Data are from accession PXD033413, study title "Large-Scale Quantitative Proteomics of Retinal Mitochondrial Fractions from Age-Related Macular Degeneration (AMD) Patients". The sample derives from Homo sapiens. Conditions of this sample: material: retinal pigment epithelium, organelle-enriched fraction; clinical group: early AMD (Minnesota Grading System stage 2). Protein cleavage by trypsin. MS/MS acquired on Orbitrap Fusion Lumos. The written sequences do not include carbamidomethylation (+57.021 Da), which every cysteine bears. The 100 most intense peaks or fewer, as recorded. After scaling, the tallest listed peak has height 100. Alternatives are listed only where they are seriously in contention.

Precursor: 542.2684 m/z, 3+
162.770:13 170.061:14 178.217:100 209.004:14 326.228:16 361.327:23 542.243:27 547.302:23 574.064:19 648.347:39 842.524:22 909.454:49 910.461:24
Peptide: SNNMGIVGGFTQMIR
Estimated confidence: weak
Observed mass: 1623.783 Da
Explained peaks: 547.302 -> y4, 648.347 -> y5, 909.454 -> y8, 910.461 -> y8 isotope